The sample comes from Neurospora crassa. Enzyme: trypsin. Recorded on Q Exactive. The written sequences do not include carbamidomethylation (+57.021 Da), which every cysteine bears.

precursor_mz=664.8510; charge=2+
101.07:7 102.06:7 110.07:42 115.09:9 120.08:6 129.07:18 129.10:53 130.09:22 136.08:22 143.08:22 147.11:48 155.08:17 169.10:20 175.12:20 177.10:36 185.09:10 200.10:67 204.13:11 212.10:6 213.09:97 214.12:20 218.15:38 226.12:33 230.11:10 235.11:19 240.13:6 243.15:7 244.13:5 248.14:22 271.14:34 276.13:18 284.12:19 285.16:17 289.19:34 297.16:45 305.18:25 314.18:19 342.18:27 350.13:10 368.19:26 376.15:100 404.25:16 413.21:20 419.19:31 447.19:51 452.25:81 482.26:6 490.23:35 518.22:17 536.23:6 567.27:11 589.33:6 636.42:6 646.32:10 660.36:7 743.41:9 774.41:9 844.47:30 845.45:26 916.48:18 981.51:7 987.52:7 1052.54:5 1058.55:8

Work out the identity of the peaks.
a2 at 101.07; b2 at 129.07; y1-H2O at 129.10; y1-NH3 at 130.09; y1 at 147.11; b3 at 200.10; y2 at 204.13; int(AAA) at 214.12; a4 at 243.15; b4 at 271.14; int(NAV) at 285.16; y3 at 305.18; a5 at 314.18; b5 at 342.18; y4 at 404.25; b6 at 413.21; y6 at 589.33; y7 at 660.36; y8 at 774.41; y9 at 845.45; y10 at 916.48; y11 at 987.52; y12 at 1058.55

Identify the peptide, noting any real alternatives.
GAAAAAAANANAVTGK
Reliability: 99%
Alternative assignments: n/a

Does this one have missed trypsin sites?
No missed sites.